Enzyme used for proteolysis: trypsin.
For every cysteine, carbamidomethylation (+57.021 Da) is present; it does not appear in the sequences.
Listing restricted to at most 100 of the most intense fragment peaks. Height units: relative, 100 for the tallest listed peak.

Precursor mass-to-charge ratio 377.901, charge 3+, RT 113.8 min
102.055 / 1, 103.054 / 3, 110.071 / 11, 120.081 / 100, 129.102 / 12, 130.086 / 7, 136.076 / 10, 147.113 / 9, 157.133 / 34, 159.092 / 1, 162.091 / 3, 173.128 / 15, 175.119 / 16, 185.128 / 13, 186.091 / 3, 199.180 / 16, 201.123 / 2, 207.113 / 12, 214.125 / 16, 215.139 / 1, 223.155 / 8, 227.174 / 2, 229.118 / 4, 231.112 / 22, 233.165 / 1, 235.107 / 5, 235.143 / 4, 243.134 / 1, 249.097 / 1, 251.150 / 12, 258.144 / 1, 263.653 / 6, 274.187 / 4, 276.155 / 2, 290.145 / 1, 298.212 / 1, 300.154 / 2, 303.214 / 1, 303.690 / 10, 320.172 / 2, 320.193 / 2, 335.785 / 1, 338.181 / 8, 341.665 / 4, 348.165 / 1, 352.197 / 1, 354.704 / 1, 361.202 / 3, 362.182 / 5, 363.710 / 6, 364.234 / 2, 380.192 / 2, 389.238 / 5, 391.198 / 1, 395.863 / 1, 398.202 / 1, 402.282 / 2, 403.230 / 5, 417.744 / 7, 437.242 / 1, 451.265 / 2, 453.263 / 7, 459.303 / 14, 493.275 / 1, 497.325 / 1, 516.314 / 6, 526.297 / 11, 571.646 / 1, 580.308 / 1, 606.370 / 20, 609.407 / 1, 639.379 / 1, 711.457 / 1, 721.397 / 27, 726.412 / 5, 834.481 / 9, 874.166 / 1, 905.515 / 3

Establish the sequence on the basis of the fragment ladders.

The precursor has m/z 377.901 and charge 3+, which gives a neutral mass of 1130.681 Da.

y series read C-terminus first; origin at water plus a proton (19.018):
y1 175.119: +156.101 = R
y2 303.214: +128.095 = K
y3 402.282: +99.068 = V
y4 459.303: +57.021 = G
y5 606.370: +147.067 = F
y6 721.397: +115.027 = D
y7 834.481: +113.084 = L/I
y8 905.515: +71.034 = A
Remaining mass between the last y ion and MH+: 226.17 = perhaps L/I + L/I

b series, read from the N-terminus, starting from a proton (1.007):
b2 227.174: +226.167 = perhaps L/I + L/I
b3 298.212: +71.038 = A

From these steps alone: [226.167]ALDFGVKR. L stands for leucine or isoleucine, which have the same mass.

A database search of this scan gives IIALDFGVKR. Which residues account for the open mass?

Gap 226.167 -> II (226.168)
Peptide mass: 1130.681 Da (calculated).

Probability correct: 99%
Assigned peaks:
  175.119 y1+
  303.214 y2+
  402.282 y3+
  459.303 y4+
  606.370 y5+
  303.690 y5++
  721.397 y6+
  361.202 y6++
  834.481 y7+
  417.744 y7++
  905.515 y8+
  453.263 y8++
  227.174 b2+
  298.212 b3+
  352.197 y6-H2O++
  199.180 a2+
  157.133 internal IA-CO
  185.128 internal IA
  201.123 internal LD-CO
  229.118 internal LD
  300.154 internal ALD
  120.081 imm. F